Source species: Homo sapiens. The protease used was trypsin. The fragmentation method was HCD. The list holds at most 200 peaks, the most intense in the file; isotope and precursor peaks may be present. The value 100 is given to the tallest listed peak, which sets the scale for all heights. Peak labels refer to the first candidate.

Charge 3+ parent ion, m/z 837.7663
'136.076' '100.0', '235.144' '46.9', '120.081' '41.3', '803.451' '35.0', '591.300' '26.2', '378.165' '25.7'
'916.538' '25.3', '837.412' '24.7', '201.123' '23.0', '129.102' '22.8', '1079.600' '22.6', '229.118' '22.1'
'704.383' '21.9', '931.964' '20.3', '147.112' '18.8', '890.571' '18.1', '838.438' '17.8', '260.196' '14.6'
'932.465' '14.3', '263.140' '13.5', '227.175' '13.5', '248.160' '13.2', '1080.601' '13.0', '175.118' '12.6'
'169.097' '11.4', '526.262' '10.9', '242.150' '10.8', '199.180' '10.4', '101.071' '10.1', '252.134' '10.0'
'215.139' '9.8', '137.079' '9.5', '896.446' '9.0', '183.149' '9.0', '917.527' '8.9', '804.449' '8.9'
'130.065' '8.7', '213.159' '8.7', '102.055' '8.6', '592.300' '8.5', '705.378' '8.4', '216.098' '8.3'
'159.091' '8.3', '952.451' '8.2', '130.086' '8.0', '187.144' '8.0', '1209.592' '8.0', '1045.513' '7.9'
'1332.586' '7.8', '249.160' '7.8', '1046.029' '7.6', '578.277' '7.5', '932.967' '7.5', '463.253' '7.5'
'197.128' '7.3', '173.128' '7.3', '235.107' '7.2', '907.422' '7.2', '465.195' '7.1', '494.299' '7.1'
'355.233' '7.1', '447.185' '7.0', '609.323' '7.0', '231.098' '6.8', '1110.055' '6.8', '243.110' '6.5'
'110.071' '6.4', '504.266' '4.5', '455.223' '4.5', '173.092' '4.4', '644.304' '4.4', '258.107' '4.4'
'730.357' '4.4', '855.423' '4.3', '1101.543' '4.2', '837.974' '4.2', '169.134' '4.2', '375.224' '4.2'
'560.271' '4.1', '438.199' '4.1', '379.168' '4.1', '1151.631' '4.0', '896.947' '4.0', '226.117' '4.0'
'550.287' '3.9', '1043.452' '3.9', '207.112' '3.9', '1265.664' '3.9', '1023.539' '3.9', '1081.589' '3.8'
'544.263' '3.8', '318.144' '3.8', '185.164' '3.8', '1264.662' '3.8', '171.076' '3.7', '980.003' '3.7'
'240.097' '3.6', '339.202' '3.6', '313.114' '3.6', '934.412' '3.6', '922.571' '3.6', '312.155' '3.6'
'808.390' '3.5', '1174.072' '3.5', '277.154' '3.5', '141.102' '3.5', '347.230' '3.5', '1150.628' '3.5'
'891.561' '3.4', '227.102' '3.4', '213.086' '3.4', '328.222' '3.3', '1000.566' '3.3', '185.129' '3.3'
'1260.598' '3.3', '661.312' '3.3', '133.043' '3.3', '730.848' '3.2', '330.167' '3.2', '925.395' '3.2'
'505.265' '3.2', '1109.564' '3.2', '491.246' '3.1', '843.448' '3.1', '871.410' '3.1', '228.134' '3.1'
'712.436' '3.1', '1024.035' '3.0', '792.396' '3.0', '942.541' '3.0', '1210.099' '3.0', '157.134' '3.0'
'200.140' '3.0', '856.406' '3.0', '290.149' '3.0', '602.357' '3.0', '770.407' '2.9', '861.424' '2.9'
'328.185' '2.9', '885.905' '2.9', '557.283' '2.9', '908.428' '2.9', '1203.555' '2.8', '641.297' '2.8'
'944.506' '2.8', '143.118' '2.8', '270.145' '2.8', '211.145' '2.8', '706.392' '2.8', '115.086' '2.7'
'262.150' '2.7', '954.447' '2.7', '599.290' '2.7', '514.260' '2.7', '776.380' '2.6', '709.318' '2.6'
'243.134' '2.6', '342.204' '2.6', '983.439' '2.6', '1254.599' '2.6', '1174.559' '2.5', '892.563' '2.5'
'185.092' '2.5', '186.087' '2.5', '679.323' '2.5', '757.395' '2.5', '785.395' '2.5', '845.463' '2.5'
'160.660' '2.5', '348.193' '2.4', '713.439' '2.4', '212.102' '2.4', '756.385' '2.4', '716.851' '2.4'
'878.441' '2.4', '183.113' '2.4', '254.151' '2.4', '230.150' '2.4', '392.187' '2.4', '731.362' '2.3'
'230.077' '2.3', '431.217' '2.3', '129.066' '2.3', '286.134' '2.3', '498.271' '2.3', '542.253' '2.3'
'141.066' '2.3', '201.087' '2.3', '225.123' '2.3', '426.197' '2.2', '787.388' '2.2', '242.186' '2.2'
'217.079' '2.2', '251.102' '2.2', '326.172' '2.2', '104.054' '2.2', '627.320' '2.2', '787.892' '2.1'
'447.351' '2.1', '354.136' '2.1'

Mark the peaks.
147.11 -> y1 | 260.20 -> y2 | 375.22 -> y3 | 504.27 -> y4 | 591.30 -> y5 | 704.38 -> y6 | 803.45 -> y7 | 916.54 -> y8 | 1079.60 -> y9 | 1150.63 -> y10 | 1264.66 -> y11 | 235.11 -> b2 | 465.20 -> b4 | 578.28 -> b5 | 679.32 -> b6 | 129.10 -> y1-H2O | 130.09 -> y1-NH3 | 242.19 -> y2-H2O | 318.14 -> b3-H2O | 447.19 -> b4-H2O | 560.27 -> b5-H2O | 661.31 -> b6-H2O | 207.11 -> a2 | 550.29 -> a5 | 252.13 -> internal PAT-H2O | 270.15 -> internal PAT | 312.16 -> internal TLD-H2O | 326.17 -> internal LDP | 328.22 -> internal ITL | 330.17 -> internal TLD | 348.19 -> internal AYL | 455.22 -> internal PATAN | 526.26 -> internal PATANA | 102.06 -> Imm-E | 120.08 -> Imm-F | 136.08 -> Imm-Y | 137.08 -> Imm-Y iso1 | 505.27 -> y4 iso1 | 592.30 -> y5 iso1 | 804.45 -> y7 iso1 | 1080.60 -> y9 iso1 | 1151.63 -> y10 iso1 | 1265.66 -> y11 iso1

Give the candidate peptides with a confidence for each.
1. FSTEITLDPATANAYLVLSEDLK - very strong, 99%
Likely also present: YVDLLDNTAEQNIAAFLKENHDIDDFVTK (4+), giving 248.16 -> y2 | 263.14 -> b2 | 347.23 -> y3 | 378.17 -> b3 | 491.25 -> b4 | 494.30 -> y4 | 609.32 -> y5 | 1203.56 -> y10